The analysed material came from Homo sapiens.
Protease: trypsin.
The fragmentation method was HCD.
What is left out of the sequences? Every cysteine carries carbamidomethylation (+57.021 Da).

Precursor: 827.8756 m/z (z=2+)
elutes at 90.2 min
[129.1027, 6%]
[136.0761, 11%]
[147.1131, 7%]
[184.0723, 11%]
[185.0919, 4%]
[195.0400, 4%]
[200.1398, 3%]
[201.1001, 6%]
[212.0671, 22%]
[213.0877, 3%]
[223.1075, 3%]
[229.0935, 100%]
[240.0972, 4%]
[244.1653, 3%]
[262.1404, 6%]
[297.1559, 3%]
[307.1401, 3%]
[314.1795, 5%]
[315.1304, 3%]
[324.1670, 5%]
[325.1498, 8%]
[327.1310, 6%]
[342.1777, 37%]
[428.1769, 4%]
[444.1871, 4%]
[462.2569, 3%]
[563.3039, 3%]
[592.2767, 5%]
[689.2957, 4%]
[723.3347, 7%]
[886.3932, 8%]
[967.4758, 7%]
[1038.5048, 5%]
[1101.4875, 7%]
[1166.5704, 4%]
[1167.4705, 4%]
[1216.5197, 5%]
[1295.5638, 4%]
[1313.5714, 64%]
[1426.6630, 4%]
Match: NNLPDSQYCTSLDK (0.99)
Modified residues: only the fixed ones; Calculated monoisotopic mass: 1653.7305 Da; Mass error: +3.7 ppm; Explained intensity: 81%; Cleavages seen: 10 of 13; Protein match: Sentrin-specific protease 7 (SENP7, Q9BQF6); Organism: Homo sapiens
What each peak is: {"y1": 147.11, "y2": 262.14, "y4": 462.26, "y5": 563.30, "y6": 723.33, "y7": 886.39, "y9": 1101.49, "y10": 1216.52, "y11": 1313.57, "y12": 1426.66, "b2": 229.09, "b3": 342.18, "y1-H2O": 129.10, "y11-H2O": 1295.56, "b2-NH3": 212.07, "b3-H2O": 324.17, "b3-NH3": 325.15, "a2": 201.10, "a3": 314.18, "internal PD-CO": 185.09, "internal PD": 213.09, "internal PDSQ": 428.18, "Y immonium": 136.08}